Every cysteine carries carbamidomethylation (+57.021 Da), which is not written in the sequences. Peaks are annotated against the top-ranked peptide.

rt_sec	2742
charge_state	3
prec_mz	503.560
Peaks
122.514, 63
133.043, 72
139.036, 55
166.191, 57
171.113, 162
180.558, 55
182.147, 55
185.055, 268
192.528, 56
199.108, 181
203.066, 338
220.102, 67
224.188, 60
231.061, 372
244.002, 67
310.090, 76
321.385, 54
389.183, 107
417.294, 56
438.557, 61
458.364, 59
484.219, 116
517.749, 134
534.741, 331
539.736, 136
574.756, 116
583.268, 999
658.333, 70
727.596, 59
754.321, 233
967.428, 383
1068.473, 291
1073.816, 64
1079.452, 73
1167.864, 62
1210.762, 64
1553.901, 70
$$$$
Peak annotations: 310.090 y(2), 754.321 y(5), 967.428 y(7), 484.219 y(7)++, 1068.473 y(8), 534.741 y(8)++, 583.268 y(9)++, 389.183 y(9)+++, 231.061 b(2), 574.756 y(9)-NH3++, 203.066 a(2), 171.113 internal PT-CO, 199.108 internal PT, 133.043 C(cam) immonium
Potential peptides:
#1 DDLPTNVCRKCM (0.99)
Modified residues: only the fixed ones; Theoretical neutral mass: 1507.6582 Da; Matched intensity: 68%; Bond coverage: 6 of 11; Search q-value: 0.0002; Protein's organism: Trichoplusia ni

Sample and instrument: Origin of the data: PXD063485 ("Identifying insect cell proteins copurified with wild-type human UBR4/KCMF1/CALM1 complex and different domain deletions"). Species of origin: Trichoplusia ni. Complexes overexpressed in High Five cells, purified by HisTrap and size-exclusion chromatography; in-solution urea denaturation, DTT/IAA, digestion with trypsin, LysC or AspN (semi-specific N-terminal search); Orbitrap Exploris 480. Recorded for this sample: strain: High Five cells; material: purified recombinant human UBR4/KCMF1/CALM1 complex with copurified insect proteins; extract: HisTrap affinity and size-exclusion purification. Cleavage enzyme: Asp-N. How were the spectra acquired? On Orbitrap Exploris 480, using HCD.